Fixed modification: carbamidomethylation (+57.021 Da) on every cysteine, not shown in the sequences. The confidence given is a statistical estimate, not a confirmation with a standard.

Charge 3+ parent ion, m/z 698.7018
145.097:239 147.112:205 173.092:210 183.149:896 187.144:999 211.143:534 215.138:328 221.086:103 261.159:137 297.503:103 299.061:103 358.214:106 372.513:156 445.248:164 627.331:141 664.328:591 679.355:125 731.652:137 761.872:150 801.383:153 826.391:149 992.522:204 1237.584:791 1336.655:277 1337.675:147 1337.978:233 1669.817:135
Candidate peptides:
1) TIPLFSVVFTSTHPTFGDK (prob. 0.90)
Monoisotopic mass: 2093.0833 Da | Bond coverage: 8 of 18 | Protein's organism: Flavobacterium johnsoniae | Observed mass: 2093.084 Da | Stretches of unproven order: T1-I2, P3-L4, S6-V7, F9-T12, P14-D18
Labelled peaks:
147.112: y1
183.149: int IP-CO
187.144: a2
211.143: int IP
215.138: b2
261.159: int LF
358.214: int PLF
664.328: y6
761.872: y14^2+
801.383: y7
1237.584: y11
1336.655: y12
1669.817: y15

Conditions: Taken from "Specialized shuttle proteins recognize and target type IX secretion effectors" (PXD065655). The biological source of the sample is Flavobacterium johnsoniae. Sample details: strain: CJ1827 (streptomycin-resistant derivative of ATCC 17061); material: cell lysate; medium: Casitone Yeast Extract (CYE); extract: anti-GFP co-immunoprecipitation after DSSO cross-linking. Digestion: trypsin. Recorded on Q Exactive Plus. The peak lists were processed by MaxQuant, which moves fragments of known charge to their 1+ m/z.